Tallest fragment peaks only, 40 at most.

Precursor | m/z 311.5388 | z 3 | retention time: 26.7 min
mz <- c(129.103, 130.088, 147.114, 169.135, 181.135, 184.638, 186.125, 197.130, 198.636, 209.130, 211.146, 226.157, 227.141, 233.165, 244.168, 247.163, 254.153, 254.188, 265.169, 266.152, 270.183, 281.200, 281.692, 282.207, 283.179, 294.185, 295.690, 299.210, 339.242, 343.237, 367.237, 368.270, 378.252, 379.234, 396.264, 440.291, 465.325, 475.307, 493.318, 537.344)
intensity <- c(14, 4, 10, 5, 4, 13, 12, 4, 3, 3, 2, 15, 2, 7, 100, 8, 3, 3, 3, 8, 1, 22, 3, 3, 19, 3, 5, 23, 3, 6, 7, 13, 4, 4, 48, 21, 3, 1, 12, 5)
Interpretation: GKIPPPVPK
Estimated confidence: 99%
Mods: none; Calculated monoisotopic mass: 931.5855 Da; Precursor error: +9.7 ppm; Bond coverage: 7 of 8; Observed mass: 931.595 Da
Annotation:
| m/z | ion |
|---|---|
| 244.17 | y2 |
| 396.26 | b4 |
| 299.21 | b3 |
| 281.20 | b3-18 |
| 440.29 | y4 |
| 226.16 | y2-18 |
| 129.10 | y1-18 |
| 368.27 | a4 |
| 493.32 | b5 |
| 186.13 | b2 |
| 147.11 | y1 |
| 247.16 | b5^2+ |
| 343.24 | y3 |
| 295.69 | b6^2+ |
| 169.14 | int. PV-28 |
| 537.34 | y5 |
| 197.13 | int. PV |
| 130.09 | y1-17 |
| 378.25 | b4-18 |
| 379.23 | b4-17 |
| 465.33 | a5 |
| 198.64 | b4^2+ |
| 339.24 | int. KIP |
| 294.19 | int. PPV |
| 227.14 | y2-17 |
| 211.15 | int. IP |
| 475.31 | b5-18 |

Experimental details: The sample analysed here came from Homo sapiens. Digestion protease: trypsin. Fragmentation = HCD.